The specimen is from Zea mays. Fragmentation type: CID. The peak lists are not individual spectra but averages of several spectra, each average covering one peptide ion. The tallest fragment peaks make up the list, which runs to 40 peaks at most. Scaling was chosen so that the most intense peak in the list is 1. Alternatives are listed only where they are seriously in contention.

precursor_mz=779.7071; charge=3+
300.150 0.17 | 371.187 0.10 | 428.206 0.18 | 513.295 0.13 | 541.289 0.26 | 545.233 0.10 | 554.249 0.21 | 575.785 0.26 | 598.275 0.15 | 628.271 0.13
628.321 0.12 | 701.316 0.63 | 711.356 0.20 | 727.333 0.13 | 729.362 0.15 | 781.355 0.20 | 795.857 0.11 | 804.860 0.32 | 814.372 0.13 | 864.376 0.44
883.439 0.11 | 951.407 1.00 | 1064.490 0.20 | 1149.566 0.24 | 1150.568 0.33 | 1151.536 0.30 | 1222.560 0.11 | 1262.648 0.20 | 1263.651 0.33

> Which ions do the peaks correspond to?
300.150: b3
371.187: b4
428.206: b5
513.295: a6
541.289: b6
545.233: int PGMTAS
554.249: y4
628.321: b7
701.316: y5
711.356: b8-18
729.362: b8
795.857: y14-18^2+
804.860: y14^2+
864.376: y6
883.439: b10
951.407: y7
1064.490: y8
1222.560: y10

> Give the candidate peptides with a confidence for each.
AVEAGISTPGMTASLSYFDTYR
P(correct): 0.99

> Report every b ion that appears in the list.
b3, b4, b5, b6, b7, b8 and b10.